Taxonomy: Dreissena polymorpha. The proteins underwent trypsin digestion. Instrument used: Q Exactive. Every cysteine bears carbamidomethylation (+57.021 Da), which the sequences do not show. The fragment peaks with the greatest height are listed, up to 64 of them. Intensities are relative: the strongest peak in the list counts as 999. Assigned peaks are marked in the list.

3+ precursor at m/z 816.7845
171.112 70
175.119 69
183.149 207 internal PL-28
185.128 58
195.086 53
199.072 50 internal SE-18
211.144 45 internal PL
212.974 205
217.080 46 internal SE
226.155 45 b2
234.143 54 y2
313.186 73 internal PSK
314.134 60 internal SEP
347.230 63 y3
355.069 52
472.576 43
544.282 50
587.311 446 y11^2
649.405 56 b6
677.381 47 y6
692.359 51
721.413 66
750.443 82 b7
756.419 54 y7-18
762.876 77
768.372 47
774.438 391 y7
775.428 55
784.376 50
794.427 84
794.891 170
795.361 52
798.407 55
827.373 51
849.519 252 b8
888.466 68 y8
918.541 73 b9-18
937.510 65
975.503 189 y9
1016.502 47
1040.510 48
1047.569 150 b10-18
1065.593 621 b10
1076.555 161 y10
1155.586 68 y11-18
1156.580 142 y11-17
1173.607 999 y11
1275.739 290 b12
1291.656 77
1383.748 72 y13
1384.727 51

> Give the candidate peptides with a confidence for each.
KPPVVQTVSEPLPTSNPSKDLSK, near certain

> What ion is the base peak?
At m/z 1173.607 the ion is y11, which denotes the last 11 residues (PTSNPSKDLSK), charge 1+.

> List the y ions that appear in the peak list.
y2, y3, y6, y7, y8, y9, y10, y11 and y13.